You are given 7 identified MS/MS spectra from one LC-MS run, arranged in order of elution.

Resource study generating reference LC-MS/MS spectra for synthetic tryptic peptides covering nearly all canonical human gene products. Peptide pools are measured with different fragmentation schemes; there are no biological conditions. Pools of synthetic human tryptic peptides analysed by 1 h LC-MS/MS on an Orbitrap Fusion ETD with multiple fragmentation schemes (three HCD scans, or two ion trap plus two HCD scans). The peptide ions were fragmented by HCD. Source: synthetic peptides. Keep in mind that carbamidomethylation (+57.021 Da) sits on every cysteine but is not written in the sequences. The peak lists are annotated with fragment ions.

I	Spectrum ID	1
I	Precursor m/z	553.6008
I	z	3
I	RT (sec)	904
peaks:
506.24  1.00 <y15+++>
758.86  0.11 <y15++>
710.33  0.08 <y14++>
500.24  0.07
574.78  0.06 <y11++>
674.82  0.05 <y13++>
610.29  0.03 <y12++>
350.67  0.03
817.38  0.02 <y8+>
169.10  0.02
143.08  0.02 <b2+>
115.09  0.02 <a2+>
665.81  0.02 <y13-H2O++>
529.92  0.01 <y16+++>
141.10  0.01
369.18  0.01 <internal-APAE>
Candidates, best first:
  AAPAEAPPHSGRPGSQE | 90%

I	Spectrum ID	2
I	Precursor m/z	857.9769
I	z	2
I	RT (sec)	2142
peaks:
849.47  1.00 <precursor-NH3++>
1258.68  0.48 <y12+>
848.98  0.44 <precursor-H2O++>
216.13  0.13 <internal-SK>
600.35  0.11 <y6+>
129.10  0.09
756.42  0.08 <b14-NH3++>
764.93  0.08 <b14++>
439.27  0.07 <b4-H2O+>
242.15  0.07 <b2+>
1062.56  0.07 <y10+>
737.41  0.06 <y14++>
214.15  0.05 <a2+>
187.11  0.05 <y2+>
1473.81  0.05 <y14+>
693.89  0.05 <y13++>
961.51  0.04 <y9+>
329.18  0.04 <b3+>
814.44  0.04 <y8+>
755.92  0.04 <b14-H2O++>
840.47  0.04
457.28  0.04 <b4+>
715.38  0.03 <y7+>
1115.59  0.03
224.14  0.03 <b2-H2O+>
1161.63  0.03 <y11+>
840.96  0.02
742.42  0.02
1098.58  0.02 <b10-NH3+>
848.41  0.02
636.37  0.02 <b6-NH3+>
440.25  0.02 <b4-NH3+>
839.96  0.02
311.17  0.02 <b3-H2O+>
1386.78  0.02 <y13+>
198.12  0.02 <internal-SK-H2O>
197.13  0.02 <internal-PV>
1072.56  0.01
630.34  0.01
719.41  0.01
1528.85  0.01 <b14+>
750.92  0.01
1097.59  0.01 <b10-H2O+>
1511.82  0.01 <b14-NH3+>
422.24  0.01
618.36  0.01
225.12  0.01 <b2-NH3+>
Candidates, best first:
  QLSKPVTFVDGRSLPA | 99%

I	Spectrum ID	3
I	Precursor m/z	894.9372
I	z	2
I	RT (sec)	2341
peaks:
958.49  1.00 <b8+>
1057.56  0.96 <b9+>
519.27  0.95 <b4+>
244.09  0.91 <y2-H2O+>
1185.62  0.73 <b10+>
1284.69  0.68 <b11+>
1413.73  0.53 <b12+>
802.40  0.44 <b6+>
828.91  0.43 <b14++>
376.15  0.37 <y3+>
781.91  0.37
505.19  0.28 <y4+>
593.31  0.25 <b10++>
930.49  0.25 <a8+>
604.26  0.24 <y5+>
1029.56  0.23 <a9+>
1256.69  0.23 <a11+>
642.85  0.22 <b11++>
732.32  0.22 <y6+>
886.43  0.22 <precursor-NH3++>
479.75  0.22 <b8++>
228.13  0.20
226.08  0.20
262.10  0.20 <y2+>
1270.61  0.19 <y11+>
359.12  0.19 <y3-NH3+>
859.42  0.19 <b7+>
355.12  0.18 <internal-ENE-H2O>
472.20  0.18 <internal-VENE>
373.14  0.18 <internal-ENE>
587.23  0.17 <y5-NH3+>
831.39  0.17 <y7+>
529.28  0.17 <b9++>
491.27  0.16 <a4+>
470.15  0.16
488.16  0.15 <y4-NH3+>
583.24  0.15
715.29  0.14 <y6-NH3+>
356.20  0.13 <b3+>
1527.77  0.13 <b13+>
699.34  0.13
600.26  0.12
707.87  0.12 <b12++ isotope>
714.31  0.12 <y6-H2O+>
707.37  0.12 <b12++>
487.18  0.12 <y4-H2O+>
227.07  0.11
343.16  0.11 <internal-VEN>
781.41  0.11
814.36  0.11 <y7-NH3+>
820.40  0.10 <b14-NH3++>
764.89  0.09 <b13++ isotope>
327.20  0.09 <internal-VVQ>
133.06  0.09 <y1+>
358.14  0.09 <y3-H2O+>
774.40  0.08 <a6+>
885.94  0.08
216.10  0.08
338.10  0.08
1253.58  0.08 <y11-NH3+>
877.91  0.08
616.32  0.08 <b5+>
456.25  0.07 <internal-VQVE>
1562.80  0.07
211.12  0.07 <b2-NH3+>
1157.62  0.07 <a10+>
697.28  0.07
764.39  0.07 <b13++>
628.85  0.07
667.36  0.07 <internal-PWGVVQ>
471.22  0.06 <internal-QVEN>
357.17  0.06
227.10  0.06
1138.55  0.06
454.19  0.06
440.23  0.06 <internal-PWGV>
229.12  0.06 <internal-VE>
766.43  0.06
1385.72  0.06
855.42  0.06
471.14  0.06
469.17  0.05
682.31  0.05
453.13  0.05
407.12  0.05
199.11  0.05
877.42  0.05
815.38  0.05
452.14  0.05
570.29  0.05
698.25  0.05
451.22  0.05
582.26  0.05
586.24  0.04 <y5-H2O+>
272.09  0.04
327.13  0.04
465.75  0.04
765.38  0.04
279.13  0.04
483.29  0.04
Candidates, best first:
  ARQYPWGVVQVENEN | 99%

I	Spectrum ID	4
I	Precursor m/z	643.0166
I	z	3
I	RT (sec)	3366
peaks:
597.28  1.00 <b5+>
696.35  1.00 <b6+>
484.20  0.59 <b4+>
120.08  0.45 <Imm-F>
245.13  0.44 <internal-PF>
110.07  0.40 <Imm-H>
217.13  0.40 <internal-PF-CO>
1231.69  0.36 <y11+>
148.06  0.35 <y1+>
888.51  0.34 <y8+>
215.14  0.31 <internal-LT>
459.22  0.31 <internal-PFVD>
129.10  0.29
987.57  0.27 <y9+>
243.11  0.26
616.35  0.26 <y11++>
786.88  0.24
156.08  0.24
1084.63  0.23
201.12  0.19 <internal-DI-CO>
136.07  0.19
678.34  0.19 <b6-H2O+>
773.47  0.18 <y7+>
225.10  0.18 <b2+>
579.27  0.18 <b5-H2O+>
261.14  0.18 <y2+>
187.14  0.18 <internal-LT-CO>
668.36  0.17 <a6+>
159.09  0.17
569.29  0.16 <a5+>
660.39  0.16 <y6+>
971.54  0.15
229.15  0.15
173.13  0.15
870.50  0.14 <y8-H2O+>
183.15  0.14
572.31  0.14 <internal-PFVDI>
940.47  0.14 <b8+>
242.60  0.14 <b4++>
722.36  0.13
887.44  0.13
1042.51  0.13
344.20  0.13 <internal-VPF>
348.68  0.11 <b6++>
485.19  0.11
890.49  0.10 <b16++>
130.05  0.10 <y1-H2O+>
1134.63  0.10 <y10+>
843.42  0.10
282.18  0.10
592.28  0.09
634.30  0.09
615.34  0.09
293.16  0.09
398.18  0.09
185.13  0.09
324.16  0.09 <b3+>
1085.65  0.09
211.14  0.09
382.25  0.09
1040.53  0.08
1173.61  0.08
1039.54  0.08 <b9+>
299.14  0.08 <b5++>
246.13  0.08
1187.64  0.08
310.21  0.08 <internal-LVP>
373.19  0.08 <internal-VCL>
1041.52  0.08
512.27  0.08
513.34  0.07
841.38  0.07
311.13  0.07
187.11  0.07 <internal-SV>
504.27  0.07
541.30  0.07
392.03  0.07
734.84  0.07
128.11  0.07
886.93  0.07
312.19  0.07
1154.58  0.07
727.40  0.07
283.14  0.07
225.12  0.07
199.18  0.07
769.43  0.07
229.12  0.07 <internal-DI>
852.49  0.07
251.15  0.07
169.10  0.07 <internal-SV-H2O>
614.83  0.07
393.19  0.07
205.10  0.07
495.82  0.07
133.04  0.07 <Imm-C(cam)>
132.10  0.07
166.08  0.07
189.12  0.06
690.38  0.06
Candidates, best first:
  HSVCLVPFVDIKGLTLE | 99%

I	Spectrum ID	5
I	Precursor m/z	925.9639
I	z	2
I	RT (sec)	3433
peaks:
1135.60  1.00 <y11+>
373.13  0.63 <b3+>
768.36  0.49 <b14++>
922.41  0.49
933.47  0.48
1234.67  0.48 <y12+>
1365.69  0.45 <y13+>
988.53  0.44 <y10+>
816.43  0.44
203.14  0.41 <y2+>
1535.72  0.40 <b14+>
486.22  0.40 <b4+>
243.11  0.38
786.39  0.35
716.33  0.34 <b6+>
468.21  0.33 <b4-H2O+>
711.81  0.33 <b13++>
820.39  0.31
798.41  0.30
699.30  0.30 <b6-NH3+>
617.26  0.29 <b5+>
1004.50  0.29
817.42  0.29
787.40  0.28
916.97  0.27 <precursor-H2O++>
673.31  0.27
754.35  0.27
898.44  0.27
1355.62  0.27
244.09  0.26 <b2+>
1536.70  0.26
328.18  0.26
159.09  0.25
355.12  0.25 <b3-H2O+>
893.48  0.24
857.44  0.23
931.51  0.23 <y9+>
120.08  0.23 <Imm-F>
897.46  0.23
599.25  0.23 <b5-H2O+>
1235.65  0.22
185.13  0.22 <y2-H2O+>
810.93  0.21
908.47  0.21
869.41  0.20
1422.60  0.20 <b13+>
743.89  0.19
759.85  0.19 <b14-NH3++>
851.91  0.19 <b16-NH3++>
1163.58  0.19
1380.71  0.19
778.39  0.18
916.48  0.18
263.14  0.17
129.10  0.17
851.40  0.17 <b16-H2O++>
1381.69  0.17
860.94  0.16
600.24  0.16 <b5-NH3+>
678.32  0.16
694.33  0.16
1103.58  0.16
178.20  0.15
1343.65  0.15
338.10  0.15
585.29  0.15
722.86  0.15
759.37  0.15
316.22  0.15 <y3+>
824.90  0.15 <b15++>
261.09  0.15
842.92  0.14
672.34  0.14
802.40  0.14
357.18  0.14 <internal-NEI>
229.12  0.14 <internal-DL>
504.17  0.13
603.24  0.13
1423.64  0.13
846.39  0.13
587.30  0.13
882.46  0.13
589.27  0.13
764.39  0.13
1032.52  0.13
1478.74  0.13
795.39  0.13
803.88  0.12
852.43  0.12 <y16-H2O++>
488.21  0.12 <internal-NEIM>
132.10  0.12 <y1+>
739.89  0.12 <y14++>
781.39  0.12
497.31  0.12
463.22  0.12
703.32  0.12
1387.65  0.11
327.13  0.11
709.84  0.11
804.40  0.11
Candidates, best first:
  ENEIMVFGGSKDDLLAL | 99%

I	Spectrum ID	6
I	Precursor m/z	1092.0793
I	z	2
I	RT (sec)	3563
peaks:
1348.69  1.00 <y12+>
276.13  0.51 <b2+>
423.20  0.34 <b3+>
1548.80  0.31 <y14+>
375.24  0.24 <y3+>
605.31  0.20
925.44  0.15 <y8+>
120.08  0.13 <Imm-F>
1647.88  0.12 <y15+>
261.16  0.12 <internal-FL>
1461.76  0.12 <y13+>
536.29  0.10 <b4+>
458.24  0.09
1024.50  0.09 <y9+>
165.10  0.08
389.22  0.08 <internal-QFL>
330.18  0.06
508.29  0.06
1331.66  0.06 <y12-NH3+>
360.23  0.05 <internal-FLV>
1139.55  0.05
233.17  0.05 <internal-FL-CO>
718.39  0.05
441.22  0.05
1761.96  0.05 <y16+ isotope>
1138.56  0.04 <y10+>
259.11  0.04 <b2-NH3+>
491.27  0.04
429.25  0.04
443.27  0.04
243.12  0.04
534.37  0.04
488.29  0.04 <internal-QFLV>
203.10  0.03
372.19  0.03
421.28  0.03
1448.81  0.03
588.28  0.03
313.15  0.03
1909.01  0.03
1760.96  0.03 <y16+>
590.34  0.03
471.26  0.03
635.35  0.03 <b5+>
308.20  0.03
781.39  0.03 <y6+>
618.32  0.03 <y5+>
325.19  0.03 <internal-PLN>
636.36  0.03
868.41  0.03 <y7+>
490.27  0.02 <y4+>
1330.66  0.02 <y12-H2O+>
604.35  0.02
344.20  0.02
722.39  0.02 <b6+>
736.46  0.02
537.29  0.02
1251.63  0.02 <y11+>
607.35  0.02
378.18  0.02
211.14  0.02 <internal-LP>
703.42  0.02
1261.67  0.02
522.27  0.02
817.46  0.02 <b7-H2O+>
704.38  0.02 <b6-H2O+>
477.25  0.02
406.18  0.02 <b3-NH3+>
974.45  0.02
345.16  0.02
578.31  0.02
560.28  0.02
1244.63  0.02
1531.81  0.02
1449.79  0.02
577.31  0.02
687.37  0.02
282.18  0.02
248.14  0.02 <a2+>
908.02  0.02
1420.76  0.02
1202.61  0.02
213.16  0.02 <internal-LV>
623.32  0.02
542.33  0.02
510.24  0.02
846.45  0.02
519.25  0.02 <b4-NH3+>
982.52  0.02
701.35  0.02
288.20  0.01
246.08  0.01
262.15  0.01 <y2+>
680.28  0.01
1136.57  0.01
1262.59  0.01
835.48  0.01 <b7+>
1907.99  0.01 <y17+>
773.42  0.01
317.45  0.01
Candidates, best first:
  FQFLVSLPLNVGSYQDLRS | 99%

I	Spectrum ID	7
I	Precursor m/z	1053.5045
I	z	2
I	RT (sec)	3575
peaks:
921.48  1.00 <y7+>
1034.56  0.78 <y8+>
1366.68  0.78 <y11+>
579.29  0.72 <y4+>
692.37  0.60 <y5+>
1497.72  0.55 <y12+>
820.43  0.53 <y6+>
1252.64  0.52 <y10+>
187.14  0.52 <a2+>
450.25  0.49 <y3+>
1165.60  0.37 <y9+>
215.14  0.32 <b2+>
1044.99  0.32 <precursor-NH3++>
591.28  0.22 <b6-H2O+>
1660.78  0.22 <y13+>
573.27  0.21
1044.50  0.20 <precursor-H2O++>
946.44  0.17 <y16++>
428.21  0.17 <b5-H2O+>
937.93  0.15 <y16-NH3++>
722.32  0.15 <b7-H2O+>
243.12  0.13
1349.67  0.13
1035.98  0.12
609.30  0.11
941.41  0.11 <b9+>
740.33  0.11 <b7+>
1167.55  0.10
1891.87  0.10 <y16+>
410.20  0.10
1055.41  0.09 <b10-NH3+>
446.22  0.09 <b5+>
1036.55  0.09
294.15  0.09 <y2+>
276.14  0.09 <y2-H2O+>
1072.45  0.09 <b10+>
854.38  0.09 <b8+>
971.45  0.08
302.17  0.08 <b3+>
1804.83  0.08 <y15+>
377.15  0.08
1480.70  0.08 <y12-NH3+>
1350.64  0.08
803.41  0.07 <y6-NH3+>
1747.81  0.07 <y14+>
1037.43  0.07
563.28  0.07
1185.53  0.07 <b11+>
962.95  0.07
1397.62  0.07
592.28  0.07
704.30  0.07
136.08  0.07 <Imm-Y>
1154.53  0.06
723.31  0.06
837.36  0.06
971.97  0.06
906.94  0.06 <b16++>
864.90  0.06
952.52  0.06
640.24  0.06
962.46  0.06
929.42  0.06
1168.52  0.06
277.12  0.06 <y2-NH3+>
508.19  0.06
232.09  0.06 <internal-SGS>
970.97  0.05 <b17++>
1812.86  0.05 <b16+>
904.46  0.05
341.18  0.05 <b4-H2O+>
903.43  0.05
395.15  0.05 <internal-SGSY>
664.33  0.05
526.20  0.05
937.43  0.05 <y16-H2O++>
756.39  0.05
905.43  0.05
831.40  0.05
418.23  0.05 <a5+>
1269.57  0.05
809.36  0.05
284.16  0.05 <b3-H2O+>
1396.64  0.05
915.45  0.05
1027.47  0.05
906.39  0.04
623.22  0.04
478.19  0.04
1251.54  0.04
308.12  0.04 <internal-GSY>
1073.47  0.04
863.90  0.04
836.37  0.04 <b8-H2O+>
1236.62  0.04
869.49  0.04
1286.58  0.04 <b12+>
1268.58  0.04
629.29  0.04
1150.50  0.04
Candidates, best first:
  TLSGSYMNSMLTQIERQF | 99%